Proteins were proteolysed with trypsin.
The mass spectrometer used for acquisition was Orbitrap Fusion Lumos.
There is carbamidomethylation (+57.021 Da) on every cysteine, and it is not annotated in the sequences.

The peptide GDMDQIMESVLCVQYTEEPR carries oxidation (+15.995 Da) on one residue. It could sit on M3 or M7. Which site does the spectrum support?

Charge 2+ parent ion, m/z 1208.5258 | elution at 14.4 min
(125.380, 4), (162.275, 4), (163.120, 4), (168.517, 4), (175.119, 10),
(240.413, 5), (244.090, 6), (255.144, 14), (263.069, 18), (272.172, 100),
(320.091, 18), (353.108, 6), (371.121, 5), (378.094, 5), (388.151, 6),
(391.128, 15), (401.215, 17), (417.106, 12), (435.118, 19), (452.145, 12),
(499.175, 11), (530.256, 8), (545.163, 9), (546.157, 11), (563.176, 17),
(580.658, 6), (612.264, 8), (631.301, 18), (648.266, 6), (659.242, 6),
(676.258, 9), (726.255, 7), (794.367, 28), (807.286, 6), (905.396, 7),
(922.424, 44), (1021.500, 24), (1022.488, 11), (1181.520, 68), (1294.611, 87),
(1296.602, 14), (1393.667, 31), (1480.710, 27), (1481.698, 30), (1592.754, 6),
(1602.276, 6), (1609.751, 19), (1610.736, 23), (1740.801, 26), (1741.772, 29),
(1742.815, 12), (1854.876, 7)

With the modification on M3 there is a fit to b3 at 320.091, b4 at 435.118 and y14 at 1740.801; with it on M7 there is not. M3 is the modified position, so the peptide reads GDM(+15.99)DQIMESVLCVQYTEEPR.

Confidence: high, 99%
Fragment matches: y1 175.119 | y2 272.172 | y3 401.215 | y4 530.256 | y5 631.301 | y6 794.367 | y7 922.424 | y8 1021.500 | y9 1181.520 | y10 1294.611 | y11 1393.667 | y12 1480.710 | y13 1609.751 | y14 1740.801 | b3 320.091 | b4 435.118 | b5 563.176 | b6 676.258 | y2-NH3 255.144 | y7-NH3 905.396 | b4-CH4SO 371.121 | b4-H2O 417.106 | b5-CH4SO 499.175 | b5-H2O 545.163 | b5-NH3 546.157 | b6-CH4SO 612.264 | a6 648.266 | internal DQ 244.090 | internal DM(+15.99) 263.069 | internal DM(+15.99)D 378.094 | internal M(+15.99)DQ 391.128